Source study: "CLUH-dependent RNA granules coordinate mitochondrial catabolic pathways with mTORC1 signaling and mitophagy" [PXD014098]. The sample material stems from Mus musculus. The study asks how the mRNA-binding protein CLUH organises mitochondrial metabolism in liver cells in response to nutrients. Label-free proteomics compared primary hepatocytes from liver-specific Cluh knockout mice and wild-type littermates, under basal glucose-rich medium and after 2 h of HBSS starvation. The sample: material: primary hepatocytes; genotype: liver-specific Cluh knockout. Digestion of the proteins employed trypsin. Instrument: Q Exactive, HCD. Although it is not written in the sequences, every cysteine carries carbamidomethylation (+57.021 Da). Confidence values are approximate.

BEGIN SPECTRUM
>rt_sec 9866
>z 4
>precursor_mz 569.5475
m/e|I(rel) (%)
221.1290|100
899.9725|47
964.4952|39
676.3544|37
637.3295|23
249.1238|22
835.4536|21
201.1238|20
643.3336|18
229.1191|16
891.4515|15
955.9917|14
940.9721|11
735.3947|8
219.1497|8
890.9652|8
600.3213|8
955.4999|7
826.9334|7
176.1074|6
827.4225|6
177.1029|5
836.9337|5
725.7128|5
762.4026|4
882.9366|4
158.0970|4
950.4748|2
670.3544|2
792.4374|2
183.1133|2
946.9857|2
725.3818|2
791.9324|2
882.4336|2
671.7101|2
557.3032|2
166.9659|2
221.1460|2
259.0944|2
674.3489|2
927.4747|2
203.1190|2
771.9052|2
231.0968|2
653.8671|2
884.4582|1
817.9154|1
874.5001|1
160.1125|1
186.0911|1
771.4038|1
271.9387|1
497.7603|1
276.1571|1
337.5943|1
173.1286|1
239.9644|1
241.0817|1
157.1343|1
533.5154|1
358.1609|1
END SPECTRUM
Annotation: 173.1286 (internal-SI-CO); 183.1133 (internal-SI-H2O); 201.1238 (internal-SI); 221.1290 (a2); 229.1191 (internal-VE); 231.0968 (internal-EE-CO); 241.0817 (internal-EE-H2O); 249.1238 (b2); 259.0944 (internal-EE); 276.1571 (y2); 358.1609 (internal-VEE); 557.3032 (y13+++); 600.3213 (y14+++); 643.3336 (y15+++); 653.8671 (y10++); 676.3544 (y16+++); 725.3818 (y17+++); 725.7128 (y17+++ 13C); 735.3947 (y11++); 791.9324 (y12++); 792.4374 (y12++ 13C); 826.9334 (y13-NH3++); 835.4536 (y13++); 874.5001 (y7); 890.9652 (y14-H2O++); 891.4515 (b14-H2O++); 899.9725 (y14++); 955.4999 (y15-H2O++); 955.9917 (y15-NH3++); 964.4952 (y15++)
Sequence: TFVEESIYREFLERTVEK
Confidence: confident, 99%
Alternatives: nothing close
Modified residues: none
Molecular formula: C103H159N25O33
Monoisotopic mass: 2274.1532 Da
Matched intensity: 79%
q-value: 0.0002
Organism: Mus musculus
Precursor neutral mass: 2274.161 Da
Order taken from the database: R9-F11, L12-V16, E17-K18